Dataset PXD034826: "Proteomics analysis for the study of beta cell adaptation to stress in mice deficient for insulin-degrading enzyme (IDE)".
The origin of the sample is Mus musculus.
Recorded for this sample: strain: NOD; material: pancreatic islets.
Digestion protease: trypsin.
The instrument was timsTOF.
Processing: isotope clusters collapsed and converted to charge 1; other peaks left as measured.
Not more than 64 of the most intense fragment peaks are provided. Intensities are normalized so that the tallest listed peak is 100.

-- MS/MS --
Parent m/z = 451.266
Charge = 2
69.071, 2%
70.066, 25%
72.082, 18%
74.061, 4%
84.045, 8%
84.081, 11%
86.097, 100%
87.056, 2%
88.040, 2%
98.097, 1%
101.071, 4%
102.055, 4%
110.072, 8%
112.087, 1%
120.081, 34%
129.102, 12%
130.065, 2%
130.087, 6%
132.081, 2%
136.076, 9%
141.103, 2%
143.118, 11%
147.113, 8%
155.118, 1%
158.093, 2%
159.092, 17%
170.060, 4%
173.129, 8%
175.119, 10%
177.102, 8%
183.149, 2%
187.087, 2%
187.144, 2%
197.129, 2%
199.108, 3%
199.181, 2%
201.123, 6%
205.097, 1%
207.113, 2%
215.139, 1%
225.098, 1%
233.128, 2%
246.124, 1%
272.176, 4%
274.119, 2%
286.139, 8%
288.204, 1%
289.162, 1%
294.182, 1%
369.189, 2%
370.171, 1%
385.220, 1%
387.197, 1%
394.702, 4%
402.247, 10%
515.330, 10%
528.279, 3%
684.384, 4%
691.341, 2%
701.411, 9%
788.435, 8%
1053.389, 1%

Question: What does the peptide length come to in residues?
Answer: It contains 7 residues.

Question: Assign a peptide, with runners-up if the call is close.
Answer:
* LSWILNR	0.98

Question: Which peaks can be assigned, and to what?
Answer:
- 175.119: y1
- 289.162: y2
- 402.247: y3
- 515.330: y4
- 701.411: y5
- 788.435: y6
- 201.123: b2
- 158.093: y1-17
- 385.220: y3-17
- 684.384: y5-17
- 369.189: b3-18
- 173.129: a2
- 246.124: internal SW-28
- 274.119: internal SW
- 86.097: L/I immonium
- 87.056: N immonium
- 112.087: R-17 immonium
- 159.092: W immonium

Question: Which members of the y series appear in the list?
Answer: y1, y2, y3, y4, y5 and y6.

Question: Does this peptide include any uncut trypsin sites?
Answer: No.

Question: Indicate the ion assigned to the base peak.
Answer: m/z 86.097 is due to L/I immonium, that is, the immonium ion of leucine or isoleucine.